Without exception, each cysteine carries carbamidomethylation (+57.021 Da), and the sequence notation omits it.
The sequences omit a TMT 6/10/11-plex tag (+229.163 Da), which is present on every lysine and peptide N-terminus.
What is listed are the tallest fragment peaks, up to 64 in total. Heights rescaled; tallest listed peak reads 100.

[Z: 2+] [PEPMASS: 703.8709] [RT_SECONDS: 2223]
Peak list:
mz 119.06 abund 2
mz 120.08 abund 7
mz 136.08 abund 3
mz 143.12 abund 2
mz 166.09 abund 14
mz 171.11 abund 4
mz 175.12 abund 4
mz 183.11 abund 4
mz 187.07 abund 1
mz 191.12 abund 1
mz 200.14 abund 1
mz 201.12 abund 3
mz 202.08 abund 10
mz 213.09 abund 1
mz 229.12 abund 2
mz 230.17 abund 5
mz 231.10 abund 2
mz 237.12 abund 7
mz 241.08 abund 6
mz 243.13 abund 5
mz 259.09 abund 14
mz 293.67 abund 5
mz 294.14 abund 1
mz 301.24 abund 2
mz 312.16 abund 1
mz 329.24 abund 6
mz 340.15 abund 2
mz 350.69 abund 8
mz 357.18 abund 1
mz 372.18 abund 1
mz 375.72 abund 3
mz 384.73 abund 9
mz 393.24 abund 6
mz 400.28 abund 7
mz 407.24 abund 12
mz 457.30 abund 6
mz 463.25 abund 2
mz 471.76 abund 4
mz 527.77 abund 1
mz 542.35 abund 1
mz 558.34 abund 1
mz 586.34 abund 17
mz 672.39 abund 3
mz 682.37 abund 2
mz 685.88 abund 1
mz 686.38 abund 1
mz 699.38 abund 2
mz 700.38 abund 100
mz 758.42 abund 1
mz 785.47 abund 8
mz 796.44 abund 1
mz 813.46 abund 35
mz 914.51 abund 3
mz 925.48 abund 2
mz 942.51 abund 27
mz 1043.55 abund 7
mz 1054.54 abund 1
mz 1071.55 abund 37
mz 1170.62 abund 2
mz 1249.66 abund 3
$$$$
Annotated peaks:
* 120.08 = imm(F)
* 143.12 = int. VA-CO
* 166.09 = y1
* 171.11 = int. VA
* 187.07 = int. GE
* 201.12 = int. EV-CO
* 229.12 = int. EV
* 230.17 = cleaved tag
* 231.10 = int. EE-CO
* 237.12 = y2
* 241.08 = int. EE-H2O
* 243.13 = int. IE
* 259.09 = int. EE
* 301.24 = a1
* 329.24 = b1
* 357.18 = int. ENI
* 372.18 = int. IEE
* 400.28 = b2
* 457.30 = b3
* 558.34 = a4
* 586.34 = b4
* 672.39 = a5
* 682.37 = b5-H2O
* 700.38 = b5
* 785.47 = a6
* 796.44 = b6-NH3
* 813.46 = b6
* 914.51 = a7
* 925.48 = b7-NH3
* 942.51 = b7
* 1043.55 = a8
* 1071.55 = b8
* 1170.62 = b9
Peptide matches: {"VAGENIEEVAF": 0.99}
Modifications: only the fixed ones; Calculated mass: 1405.7292 Da; Precursor mass error: -1.4 ppm; Matched intensity: 79%; Bond coverage: 10 of 10; From protein: Nucleotidyltransferase (EU348_19880, A0A411DSG1); Position in protein: 44-54; Observed mass: 1405.727 Da; Peptide ends: one end was not made by the enzyme; Stretches of unproven order: none

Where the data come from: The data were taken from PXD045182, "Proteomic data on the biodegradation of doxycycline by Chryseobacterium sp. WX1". This one is from Chryseobacterium sp. P567. Recorded for this sample: strain: WX1; material: cells; time: 24 h; medium: doxycycline degradation medium. The proteins underwent trypsin digestion. Fragmentation: HCD; instrument: Orbitrap Exploris 480.